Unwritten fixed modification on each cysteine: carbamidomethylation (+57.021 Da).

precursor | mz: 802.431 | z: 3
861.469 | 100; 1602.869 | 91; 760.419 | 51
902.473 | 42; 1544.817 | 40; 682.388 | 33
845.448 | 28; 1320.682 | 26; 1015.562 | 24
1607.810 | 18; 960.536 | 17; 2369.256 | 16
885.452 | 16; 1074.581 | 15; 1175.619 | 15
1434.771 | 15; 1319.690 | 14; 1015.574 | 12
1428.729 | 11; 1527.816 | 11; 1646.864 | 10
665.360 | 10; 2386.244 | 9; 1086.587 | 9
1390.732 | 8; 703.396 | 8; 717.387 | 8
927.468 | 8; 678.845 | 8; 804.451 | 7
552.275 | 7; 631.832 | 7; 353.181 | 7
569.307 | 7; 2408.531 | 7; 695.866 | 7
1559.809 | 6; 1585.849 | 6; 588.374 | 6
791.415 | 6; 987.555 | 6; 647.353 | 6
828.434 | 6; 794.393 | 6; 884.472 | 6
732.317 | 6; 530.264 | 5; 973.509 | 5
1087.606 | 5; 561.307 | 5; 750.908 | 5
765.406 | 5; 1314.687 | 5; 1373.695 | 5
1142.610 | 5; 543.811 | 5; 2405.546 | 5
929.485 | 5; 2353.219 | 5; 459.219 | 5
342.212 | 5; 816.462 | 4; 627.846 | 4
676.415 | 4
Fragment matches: 588.37 -> y4, 703.40 -> y5, 760.42 -> y6, 861.47 -> y7, 960.54 -> y8, 1074.58 -> y9, 1175.62 -> y10, 631.83 -> y11(2+), 1319.69 -> y12, 1390.73 -> y13, 695.87 -> y13(2+), 569.31 -> b6, 682.39 -> b7, 845.45 -> b8, 902.47 -> b9, 1015.56 -> b10, 1086.59 -> b11, 1544.82 -> b16, 1373.70 -> y13-NH3, 353.18 -> b4-NH3, 552.28 -> b6-NH3, 665.36 -> b7-NH3, 828.43 -> b8-NH3, 884.47 -> b9-H2O, 885.45 -> b9-NH3, 1314.69 -> b14-NH3, 1428.73 -> b15-NH3
Possible peptides:
1. QAGIAQLYGIAGSTNVTGDQVK(hib)K - probable, 90%
Chemical formula: C104H173N29O36; Theoretical neutral mass: 2404.2598 Da; Protein match: Fructose-1,6-bisphosphatase 1 (Fbp1, Q9QXD6); Residues: 51-73; Species: Mus musculus; Observed mass: 2404.271 Da

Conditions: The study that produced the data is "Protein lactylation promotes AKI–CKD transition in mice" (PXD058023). This one is from Mus musculus. The digestion used trypsin. The data come from timsTOF Pro. Peaks come from MaxQuant's processed lists, in which most multiply charged fragments are given as 1+.